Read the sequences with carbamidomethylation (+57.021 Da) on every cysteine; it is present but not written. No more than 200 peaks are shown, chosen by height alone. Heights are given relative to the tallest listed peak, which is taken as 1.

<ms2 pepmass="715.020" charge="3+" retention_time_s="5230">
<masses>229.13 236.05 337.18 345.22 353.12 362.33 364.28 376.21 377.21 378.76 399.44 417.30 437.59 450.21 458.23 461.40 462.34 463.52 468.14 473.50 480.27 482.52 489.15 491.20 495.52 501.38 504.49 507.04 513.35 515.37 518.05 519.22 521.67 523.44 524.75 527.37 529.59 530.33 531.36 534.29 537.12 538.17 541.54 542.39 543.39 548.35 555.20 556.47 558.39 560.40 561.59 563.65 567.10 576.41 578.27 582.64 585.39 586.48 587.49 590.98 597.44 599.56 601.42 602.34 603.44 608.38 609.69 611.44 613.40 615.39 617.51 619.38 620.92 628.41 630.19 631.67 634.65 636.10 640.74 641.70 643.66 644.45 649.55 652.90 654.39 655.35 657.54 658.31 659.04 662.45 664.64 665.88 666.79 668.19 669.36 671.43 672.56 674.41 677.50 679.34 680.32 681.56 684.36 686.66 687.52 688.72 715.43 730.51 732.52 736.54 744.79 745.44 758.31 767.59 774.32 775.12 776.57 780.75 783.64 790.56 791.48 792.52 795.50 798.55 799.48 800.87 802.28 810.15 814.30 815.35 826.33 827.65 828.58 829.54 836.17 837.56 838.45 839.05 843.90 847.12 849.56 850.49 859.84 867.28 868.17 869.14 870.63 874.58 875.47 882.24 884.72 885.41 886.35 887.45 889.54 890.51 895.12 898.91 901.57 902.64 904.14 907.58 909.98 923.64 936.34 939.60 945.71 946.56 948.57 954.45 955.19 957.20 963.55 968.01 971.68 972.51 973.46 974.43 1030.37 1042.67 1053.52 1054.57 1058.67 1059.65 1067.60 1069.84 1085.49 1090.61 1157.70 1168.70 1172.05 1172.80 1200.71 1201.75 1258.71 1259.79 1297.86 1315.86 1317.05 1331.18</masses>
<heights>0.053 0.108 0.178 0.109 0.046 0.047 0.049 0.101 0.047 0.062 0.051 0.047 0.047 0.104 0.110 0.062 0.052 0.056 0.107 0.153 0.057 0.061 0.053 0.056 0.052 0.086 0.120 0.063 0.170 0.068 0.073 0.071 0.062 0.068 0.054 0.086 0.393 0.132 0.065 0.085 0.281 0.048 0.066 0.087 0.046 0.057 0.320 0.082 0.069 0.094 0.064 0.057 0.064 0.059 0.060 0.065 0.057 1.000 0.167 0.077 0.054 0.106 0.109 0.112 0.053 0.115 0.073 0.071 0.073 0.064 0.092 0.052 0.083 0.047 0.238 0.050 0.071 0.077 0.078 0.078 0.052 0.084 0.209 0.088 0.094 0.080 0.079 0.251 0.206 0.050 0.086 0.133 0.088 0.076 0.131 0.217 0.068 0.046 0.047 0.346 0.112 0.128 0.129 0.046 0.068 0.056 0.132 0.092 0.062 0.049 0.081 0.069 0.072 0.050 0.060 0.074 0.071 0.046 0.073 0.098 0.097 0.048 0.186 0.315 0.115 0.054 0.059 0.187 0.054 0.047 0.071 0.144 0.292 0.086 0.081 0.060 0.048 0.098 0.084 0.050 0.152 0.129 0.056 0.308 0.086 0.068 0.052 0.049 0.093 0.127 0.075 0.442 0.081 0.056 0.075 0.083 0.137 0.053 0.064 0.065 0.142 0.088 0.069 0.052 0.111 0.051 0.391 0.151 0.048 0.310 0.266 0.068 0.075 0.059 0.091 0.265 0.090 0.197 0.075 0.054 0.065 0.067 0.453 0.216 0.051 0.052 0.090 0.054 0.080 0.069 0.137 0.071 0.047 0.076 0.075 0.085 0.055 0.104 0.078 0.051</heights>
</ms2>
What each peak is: y2+ 236.05, y3+ 337.18, y4+ 468.14, y5+ 555.20, y7+ 828.58, y8+ 885.41, y9+ 972.51, y10+ 1085.49, b3+ 345.22, b4+ 458.23, b8+ 798.55, b9+ 945.71, b10+ 1058.67, b12++ 630.19, b13+ 1315.86, b17++ 904.14, b7-H2O+ 681.56, b5+ or b10++ 529.59, b6+ or b11++ 586.48, b18++ or y9-H2O+ 954.45, b8+ isotope 799.48, y7+ isotope 829.54, y8+ isotope 886.35, b9+ isotope 946.56, y9+ isotope 973.46, b10+ isotope 1059.65, b13+ isotope 1317.05
Likeliest peptide: IACLAGIVFILSGLCSMTGC
Chance of being right: 98%
PTMs: only the fixed ones
Calculated mass: 2142.0346 Da
Bonds covered: 12 of 19
Source protein: Claudin-10 (Cldn10, Q9Z0S6)
Location: 116-135
Species: Mus musculus
Observed mass: 2142.038 Da
Peptide ends: one end was not made by the enzyme

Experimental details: The study's record names Mus musculus and Rattus norvegicus. Conditions of this sample: material: brain membrane fraction; treatment: affinity purification with anti-NRX1-3; method: Orbitrap Elite, CID top10. The digestion used trypsin. The data were collected using CID fragmentation. Fragment masses are of low resolution, good to about 0.5 m/z.